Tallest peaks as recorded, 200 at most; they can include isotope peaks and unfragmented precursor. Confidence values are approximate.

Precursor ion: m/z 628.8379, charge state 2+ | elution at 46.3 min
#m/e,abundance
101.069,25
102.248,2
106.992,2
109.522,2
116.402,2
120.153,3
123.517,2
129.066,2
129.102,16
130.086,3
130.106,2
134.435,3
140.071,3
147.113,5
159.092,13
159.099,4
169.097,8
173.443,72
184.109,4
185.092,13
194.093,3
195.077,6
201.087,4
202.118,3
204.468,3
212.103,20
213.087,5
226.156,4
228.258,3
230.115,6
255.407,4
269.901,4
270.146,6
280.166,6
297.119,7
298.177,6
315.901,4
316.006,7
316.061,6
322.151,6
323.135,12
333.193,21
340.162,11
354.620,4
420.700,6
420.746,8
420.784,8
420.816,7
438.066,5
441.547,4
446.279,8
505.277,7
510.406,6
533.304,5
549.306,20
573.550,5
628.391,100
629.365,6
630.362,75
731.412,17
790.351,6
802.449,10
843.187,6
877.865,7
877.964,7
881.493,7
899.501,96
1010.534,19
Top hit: QTQPATPSLWK (almost certain)
PTMs: none
Monoisotopic mass: 1255.6561 Da
Error: +4.1 ppm
Intensity explained: 42%
Cleavages seen: 7 of 10
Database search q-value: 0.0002
Species: Homo sapiens
Fragment assignments:
147.11 → y(1)
333.19 → y(2)
446.28 → y(3)
731.41 → y(6)
802.45 → y(7)
899.50 → y(8)
230.12 → b(2)
129.10 → y(1)-H2O
130.09 → y(1)-NH3
881.49 → y(8)-H2O
1010.53 → y(9)-NH3
505.28 → y(9)-H2O²⁺
212.10 → b(2)-H2O
213.09 → b(2)-NH3
340.16 → b(3)-H2O
101.07 → a(1)
202.12 → a(2)
169.10 → int(PA)
185.09 → int(PS)
270.15 → int(PAT)
280.17 → int(PSL-H2O)
298.18 → int(PSL)
159.09 → imm W
130.11 → y(1)-H2O M+1

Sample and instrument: The sample is from Homo sapiens. Keep in mind that nobody digested this sample with a protease before measuring it. The peptides were measured on Orbitrap Fusion.